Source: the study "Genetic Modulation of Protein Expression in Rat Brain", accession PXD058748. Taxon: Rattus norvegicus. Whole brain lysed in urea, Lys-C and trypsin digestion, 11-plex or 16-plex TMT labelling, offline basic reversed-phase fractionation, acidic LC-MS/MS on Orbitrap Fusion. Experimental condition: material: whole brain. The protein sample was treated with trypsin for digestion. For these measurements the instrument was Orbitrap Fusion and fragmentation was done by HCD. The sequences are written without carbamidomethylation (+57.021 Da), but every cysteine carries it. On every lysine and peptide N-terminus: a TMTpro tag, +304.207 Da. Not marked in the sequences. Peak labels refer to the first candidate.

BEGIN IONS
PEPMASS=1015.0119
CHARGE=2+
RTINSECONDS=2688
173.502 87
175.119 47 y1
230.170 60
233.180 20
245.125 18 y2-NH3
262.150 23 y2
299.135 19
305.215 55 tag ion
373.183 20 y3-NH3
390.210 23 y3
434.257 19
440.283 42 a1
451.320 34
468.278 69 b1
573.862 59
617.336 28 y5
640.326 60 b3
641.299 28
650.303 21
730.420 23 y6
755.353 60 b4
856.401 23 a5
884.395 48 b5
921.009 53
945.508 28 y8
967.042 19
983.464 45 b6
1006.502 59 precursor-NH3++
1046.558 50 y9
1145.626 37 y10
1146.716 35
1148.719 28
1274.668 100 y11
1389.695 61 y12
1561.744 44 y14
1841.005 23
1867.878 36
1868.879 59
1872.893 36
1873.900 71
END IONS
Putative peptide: YGDDEVTNTLQVQSR [firm, 99%]
Chemical formula: C79[13C]7H138N22[15N]2O32
Precursor mass error: +0.4 ppm
Share of listed intensity explained: 58%
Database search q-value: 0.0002
Protein: Rhotekin (Rtkn, Q6V7V2)
Protein positions: 374-388
Taxon: Rattus norvegicus
Measured neutral mass: 2028.009 Da